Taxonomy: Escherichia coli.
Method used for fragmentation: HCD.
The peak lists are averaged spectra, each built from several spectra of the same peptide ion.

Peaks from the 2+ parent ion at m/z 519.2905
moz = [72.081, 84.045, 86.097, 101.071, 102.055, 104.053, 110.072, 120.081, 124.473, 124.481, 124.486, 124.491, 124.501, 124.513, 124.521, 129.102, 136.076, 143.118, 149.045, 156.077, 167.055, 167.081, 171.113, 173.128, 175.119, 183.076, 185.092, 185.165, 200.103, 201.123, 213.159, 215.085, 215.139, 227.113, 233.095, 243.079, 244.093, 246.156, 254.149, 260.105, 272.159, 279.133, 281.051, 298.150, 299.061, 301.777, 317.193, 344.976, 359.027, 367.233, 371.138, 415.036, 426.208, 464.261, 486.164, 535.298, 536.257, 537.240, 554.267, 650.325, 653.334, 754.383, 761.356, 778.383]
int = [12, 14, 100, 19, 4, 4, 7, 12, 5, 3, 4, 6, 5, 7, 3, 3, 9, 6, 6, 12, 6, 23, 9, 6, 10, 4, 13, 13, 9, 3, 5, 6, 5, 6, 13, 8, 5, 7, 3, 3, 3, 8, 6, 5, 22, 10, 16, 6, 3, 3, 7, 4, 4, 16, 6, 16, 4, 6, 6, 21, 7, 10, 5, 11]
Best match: LGITVQQAAH
Estimated confidence: firm
Competing matches: none close
Monoisotopic mass: 1036.5665 Da | Matched intensity: 39% | Cleavages seen: 8 of 9
Labelled peaks: {"86.097": "imm L/I", "101.071": "imm Q", "84.045": "imm Q-NH3", "156.077": "y1", "72.081": "imm V", "754.383": "y7", "171.113": "b2", "110.072": "imm H", "653.334": "y6", "143.118": "a2", "537.240": "y5-NH3", "227.113": "y2", "554.267": "y5", "298.150": "y3", "426.208": "y4", "254.149": "int. GIT-H2O", "367.233": "b4-H2O", "272.159": "int. GIT"}